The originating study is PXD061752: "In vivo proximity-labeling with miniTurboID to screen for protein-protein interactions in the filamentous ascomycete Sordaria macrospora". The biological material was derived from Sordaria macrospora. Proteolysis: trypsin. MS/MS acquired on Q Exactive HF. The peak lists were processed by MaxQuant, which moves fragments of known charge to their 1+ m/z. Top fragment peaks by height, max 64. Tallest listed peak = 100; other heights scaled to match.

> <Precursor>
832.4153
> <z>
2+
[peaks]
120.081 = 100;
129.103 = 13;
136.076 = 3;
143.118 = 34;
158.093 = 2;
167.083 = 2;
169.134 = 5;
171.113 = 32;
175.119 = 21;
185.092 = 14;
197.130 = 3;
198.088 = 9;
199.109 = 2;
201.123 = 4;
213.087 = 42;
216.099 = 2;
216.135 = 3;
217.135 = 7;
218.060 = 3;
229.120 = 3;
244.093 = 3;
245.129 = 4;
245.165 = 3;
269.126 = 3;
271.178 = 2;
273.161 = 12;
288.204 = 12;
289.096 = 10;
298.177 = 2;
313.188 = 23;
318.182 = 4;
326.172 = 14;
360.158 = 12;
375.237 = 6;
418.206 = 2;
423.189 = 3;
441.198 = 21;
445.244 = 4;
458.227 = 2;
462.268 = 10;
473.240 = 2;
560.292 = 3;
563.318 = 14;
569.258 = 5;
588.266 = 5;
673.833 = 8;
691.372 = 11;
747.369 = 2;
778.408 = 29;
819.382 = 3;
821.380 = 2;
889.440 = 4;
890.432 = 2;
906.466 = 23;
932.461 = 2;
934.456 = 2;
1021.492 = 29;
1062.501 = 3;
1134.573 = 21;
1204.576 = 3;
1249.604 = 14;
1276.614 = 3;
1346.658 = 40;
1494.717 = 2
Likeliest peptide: AVFPDLDQSQTSSLR (99%)
Modifications: none; Elemental formula: C71H114N20O26; Bond coverage: 13 of 14; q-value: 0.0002; Taxon: Sordaria macrospora; Precursor neutral mass: 1662.816 Da
Peak assignments: 120.081 -> imm. F | 143.118 -> a2 | 158.093 -> y1-NH3 | 171.113 -> b2 | 175.119 -> y1 | 185.092 -> internal PD-CO | 198.088 -> internal QS-H2O | 201.123 -> internal SL | 213.087 -> internal PD | 216.099 -> internal QS | 217.135 -> internal FP-CO | 229.120 -> internal DL | 244.093 -> internal DQ | 245.129 -> internal FP | 271.178 -> y2-NH3 | 288.204 -> y2 | 318.182 -> b3 | 326.172 -> internal PDL | 360.158 -> internal FPD | 375.237 -> y3 | 441.198 -> internal PDLD | 445.244 -> y4-NH3 | 462.268 -> y4 | 473.240 -> internal FPDL | 563.318 -> y5 | 569.258 -> internal PDLDQ | 673.833 -> y12++ | 691.372 -> y6 | 747.369 -> y13++ | 778.408 -> y7 | 889.440 -> y8-NH3 | 906.466 -> y8 | 1021.492 -> y9 | 1134.573 -> y10 | 1249.604 -> y11 | 1346.658 -> y12